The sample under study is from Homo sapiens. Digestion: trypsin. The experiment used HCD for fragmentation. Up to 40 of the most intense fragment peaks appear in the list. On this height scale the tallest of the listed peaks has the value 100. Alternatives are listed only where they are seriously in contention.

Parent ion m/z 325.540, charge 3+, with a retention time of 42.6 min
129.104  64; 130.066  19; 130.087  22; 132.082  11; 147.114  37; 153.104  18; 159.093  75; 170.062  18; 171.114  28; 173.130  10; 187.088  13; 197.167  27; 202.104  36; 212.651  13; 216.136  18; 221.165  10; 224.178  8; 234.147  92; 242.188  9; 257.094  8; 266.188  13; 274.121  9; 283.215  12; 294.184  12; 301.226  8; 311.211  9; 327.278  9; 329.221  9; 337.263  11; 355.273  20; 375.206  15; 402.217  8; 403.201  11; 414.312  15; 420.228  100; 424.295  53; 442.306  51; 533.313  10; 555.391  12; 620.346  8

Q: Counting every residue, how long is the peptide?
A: 8 amino acid residues.

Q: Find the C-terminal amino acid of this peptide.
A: K, lysine.

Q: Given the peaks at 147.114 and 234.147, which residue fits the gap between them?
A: The step is 87.033; serine (S) has residue mass 87.032 and matches it.

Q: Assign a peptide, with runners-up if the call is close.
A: KIISLWSK - confident

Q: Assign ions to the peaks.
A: 129.10 y1-H2O, 130.09 y1-NH3, 147.11 y1, 159.09 imm(W), 202.10 y3-NH3++, 212.65 b4-H2O++, 216.14 y2-H2O, 224.18 b2-H2O, 234.15 y2, 242.19 b2, 274.12 int WS, 327.28 a3, 337.26 b3-H2O, 355.27 b3, 402.22 y3-H2O, 403.20 y3-NH3, 414.31 a4, 420.23 y3, 424.30 b4-H2O, 442.31 b4, 533.31 y4, 555.39 b5, 620.35 y5